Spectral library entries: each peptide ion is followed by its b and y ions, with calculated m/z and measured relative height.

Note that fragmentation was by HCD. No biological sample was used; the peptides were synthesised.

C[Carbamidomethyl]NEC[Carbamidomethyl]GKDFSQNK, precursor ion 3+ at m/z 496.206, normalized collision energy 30
[147.113, 648] = y1+, [261.156, 284] = y2+, [275.081, 151] = b2+,
[404.123, 258] = b3+, [462.233, 239] = y8++, [476.246, 908] = y4+,
[542.248, 999] = y9++, [606.769, 569] = y10++, [623.315, 643] = y5+,
[663.791, 681] = y11++, [738.342, 976] = y6+

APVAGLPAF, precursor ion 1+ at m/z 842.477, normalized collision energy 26
[166.086, 1] = y1+, [169.097, 40] = b2+, [237.123, 5] = y2+,
[268.166, 72] = b3+, [334.176, 305] = y3+, [339.203, 56] = b4+,
[396.224, 123] = b5+, [447.260, 44] = y4+, [504.282, 16] = y5+,
[509.308, 999] = b6+, [575.319, 34] = y6+, [606.361, 26] = b7+,
[674.387, 3] = y7+, [677.398, 56] = b8+, [771.440, 8] = y8+

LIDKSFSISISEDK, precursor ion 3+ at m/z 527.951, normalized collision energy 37
[147.113, 193] = y1+, [227.175, 111] = b2+, [262.140, 586] = y2+,
[342.202, 86] = b3+, [391.182, 97] = y3+, [478.214, 999] = y4+,
[557.329, 75] = b5+, [591.298, 269] = y5+, [678.330, 916] = y6+,
[678.338, 916] = y12++, [704.398, 26] = b6+, [791.415, 308] = y7+,
[791.430, 308] = b7+, [878.447, 162] = y8+, [1025.515, 86] = y9+,
[1112.547, 140] = y10+

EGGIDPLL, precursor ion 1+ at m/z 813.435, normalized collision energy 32
[132.102, 10] = y1+, [187.071, 26] = b2+, [244.093, 158] = b3+,
[245.186, 261] = y2+, [342.239, 999] = y3+, [357.177, 51] = b4+,
[457.266, 190] = y4+, [472.204, 131] = b5+, [569.257, 86] = b6+,
[682.341, 148] = b7+

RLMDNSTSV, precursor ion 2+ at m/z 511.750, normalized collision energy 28
[118.086, 231] = y1+, [205.118, 999] = y2+, [270.192, 15] = b2+,
[306.166, 39] = y3+, [315.655, 17] = b5++, [359.171, 37] = b6++,
[401.233, 70] = b3+, [516.260, 142] = b4+, [630.303, 190] = b5+,
[717.335, 324] = b6+, [818.383, 595] = b7+, [905.415, 295] = b8+

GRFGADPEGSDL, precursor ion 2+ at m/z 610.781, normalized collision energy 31
[132.102, 249] = y1+, [247.129, 287] = y2+, [351.172, 59] = b7++,
[415.693, 52] = b8++, [444.204, 105] = b9++, [489.257, 123] = b5+,
[604.284, 999] = b6+, [617.278, 120] = y6+, [701.337, 59] = b7+,
[830.379, 293] = b8+, [887.401, 138] = b9+, [974.433, 173] = b10+,
[1089.460, 211] = b11+

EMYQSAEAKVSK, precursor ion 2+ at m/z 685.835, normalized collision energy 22
[147.113, 96] = y1+, [234.145, 319] = y2+, [261.090, 362] = b2+,
[333.213, 182] = y3+, [424.154, 135] = b3+, [461.308, 98] = y4+,
[474.261, 94] = y9++, [532.345, 181] = y5+, [552.212, 106] = b4+,
[555.793, 999] = y10++, [612.782, 25] = b11++, [621.313, 212] = y11++,
[639.244, 76] = b5+, [661.388, 191] = y6+, [710.281, 39] = b6+,
[732.425, 302] = y7+, [819.457, 650] = y8+, [839.324, 69] = b7+,
[910.361, 45] = b8+, [947.516, 338] = y9+, [1038.456, 29] = b9+,
[1110.579, 250] = y10+, [1137.525, 168] = b10+, [1224.557, 77] = b11+

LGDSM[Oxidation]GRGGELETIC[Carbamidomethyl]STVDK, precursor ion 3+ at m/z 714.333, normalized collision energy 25
[147.113, 77] = y1+, [171.113, 150] = b2+, [262.140, 150] = y2+,
[286.140, 141] = b3+, [355.163, 67] = y6++, [361.208, 52] = y3+,
[367.169, 21] = b7++, [373.172, 32] = b4+, [411.705, 102] = y7++,
[462.229, 117] = y8++, [488.711, 340] = b10++, [520.207, 48] = b5+,
[526.750, 31] = y9++, [545.253, 314] = b11++, [549.288, 239] = y5+,
[583.292, 39] = y10++, [609.775, 497] = b12++, [660.298, 351] = b13++,
[709.319, 999] = y6+, [716.840, 74] = b14++, [796.856, 31] = b15++,
[811.396, 159] = y15++, [822.403, 393] = y7+, [847.373, 25] = b9+,
[884.914, 116] = y16++, [923.450, 633] = y8+, [928.430, 276] = y17++,
[976.415, 203] = b10+, [985.943, 235] = y18++, [997.943, 22] = b19++,
[1014.454, 572] = y19++, [1052.493, 273] = y9+, [1089.499, 104] = b11+,
[1165.577, 49] = y10+, [1218.542, 98] = b12+, [1319.590, 53] = b13+,
[1432.674, 24] = b14+

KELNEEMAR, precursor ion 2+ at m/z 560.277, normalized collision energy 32
[175.119, 233] = y1+, [246.156, 40] = y2+, [258.145, 93] = b2+,
[371.229, 89] = b3+, [377.197, 115] = y3+, [485.272, 16] = b4+,
[506.239, 175] = y4+, [614.314, 13] = b5+, [635.282, 207] = y5+,
[743.357, 29] = b6+, [749.325, 423] = y6+, [862.409, 999] = y7+,
[874.398, 28] = b7+, [945.435, 46] = b8+, [991.451, 803] = y8+